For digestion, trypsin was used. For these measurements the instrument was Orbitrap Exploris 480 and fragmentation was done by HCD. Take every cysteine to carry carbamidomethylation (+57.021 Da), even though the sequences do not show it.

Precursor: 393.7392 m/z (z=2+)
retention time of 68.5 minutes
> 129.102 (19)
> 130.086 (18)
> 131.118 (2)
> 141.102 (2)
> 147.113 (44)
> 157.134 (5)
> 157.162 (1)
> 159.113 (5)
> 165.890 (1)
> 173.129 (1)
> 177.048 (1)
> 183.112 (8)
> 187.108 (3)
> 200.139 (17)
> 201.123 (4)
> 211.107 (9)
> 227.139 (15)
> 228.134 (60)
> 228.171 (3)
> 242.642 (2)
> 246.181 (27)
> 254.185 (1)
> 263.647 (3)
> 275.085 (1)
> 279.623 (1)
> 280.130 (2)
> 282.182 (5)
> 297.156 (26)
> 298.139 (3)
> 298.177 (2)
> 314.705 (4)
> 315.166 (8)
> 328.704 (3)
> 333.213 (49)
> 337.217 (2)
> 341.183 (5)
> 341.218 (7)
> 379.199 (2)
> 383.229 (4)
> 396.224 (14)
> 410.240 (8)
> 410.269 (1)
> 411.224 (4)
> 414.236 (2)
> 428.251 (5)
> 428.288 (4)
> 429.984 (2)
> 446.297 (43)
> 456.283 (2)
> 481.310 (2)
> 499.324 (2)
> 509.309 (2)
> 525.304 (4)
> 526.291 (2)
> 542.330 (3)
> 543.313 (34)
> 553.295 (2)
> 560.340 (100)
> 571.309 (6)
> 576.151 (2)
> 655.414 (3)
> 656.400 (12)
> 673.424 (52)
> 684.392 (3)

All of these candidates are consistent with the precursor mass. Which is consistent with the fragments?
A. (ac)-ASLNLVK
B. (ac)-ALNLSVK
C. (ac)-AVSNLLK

Option B. The counts of b and y ions that match are 4 for A, 9 for B and 3 for C.

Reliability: 99%
Fragment matches:
y5	560.340
internal-LN	228.134
y6	673.424
y3	333.213
y1	147.113
y4	446.297
y5-NH3	543.313
y2	246.181
internal-NLS-H2O	297.156
y1-H2O	129.102
y1-NH3	130.086
internal-LN-CO	200.139
b2	227.139
y6-NH3	656.400
internal-LS-H2O	183.112
internal-NLS	315.166
internal-LNL	341.218
internal-SV-CO	159.113
internal-LNLS	428.251
b3	341.183
internal-LS	201.123
y4-H2O	428.288
internal-SV	187.108
y6-NH3++	328.704
y2-H2O	228.171
y5-H2O	542.330
y6-H2O	655.414
y6++	337.217
internal-NLSV	414.236
internal-LS-CO	173.129